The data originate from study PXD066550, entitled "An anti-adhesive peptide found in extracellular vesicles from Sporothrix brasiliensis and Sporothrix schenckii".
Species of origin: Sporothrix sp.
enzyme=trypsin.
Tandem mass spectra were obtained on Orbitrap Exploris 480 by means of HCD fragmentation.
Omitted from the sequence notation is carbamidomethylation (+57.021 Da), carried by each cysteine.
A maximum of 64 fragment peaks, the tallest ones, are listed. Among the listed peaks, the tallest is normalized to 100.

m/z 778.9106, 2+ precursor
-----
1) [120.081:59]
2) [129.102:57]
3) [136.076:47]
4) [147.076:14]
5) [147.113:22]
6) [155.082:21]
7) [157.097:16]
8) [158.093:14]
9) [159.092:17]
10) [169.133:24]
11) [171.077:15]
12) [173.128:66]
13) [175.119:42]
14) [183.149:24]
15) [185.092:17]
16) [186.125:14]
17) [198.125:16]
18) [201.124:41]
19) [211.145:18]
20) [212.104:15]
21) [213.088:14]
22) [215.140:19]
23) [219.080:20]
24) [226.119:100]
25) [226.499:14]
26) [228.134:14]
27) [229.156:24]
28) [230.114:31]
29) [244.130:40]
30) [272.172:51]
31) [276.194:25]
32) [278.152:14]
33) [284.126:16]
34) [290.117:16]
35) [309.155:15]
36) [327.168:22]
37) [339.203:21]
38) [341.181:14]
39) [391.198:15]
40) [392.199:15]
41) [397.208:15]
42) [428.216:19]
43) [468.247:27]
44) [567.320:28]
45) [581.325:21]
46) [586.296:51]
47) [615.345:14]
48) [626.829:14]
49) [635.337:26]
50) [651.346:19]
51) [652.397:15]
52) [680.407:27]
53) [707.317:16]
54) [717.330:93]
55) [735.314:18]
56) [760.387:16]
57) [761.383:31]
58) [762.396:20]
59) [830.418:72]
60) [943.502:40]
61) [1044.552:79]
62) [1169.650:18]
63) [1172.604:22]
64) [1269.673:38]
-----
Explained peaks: 717.330: y6, 1044.552: y9, 830.418: y7, 173.128: a2, 272.172: y2, 586.296: y5, 175.119: y1, 201.124: b2, 943.502: y8, 1269.673: y11, 635.337: y11(2+), 1172.604: y10, 327.168: int PQT, 309.155: int PQT-H2O, 626.829: y11-NH3(2+), 158.093: y1-NH3
Candidate: SISPQTLIMGQEPR, very high, 99%
PTMs: none; Matched intensity: 38%; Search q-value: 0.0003; Neutral mass: 1555.807 Da; Order not fixed by the main ion series: S1-I2, G10-E12